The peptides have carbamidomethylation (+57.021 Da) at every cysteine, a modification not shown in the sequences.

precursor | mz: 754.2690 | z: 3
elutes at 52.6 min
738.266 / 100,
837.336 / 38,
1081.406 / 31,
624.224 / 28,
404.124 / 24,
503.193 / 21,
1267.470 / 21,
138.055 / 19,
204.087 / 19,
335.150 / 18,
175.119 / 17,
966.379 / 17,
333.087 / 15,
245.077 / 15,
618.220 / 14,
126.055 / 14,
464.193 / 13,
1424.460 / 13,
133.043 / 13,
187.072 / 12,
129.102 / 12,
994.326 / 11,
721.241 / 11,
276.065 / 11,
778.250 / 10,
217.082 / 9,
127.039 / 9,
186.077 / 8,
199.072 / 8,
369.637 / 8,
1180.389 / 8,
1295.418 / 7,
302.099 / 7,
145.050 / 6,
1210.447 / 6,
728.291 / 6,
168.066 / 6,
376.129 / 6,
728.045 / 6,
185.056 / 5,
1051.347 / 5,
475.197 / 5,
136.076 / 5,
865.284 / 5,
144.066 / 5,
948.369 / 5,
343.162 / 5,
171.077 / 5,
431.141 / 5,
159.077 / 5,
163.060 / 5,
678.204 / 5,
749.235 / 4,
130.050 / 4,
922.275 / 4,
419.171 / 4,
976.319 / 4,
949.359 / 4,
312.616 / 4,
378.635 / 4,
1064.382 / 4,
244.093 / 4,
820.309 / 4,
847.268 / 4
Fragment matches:
- y1, 175.119
- y2, 335.150
- y3, 464.193
- y4, 624.224
- y4^2+, 312.616
- y5, 738.266
- y5^2+, 369.637
- y6, 837.336
- y6^2+, 419.171
- y7, 966.379
- y8, 1081.406
- y9, 1210.447
- y10, 1267.470
- b2, 276.065
- b3, 333.087
- b4, 404.124
- b5, 503.193
- b6, 618.220
- b7, 778.250
- b8, 865.284
- b9, 994.326
- b10, 1051.347
- b11, 1180.389
- b12, 1295.418
- b13, 1424.460
- y5-NH3, 721.241
- y6-NH3, 820.309
- y7-H2O, 948.369
- y7-NH3, 949.359
- y8-NH3, 1064.382
- b8-H2O, 847.268
- b9-H2O, 976.319
- a1, 133.043
- a4, 376.129
- a5, 475.197
- int(EG-CO), 159.077
- int(EG), 187.072
- int(SE-H2O), 199.072
- int(SE), 217.082
- int(DGA), 244.093
- int(ED), 245.077
- int(GED), 302.099
- int(EVN), 343.162
- int(EGED), 431.141
Proposed sequence: CDGAVDCSEGEDEVNCECR, secure
Modified residues: only the fixed ones
Elemental formula: C82H129N27O40S4
Monoisotopic mass: 2259.7773 Da
Cleavages seen: 17 of 18
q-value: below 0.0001

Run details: Species sampled: Bombyx mori. Experimental condition: extract: HILIC glycopeptide enrichment, trypsin in-solution digest. enzyme=trypsin. Spectra were acquired by HCD fragmentation; the instrument was Q Exactive HF.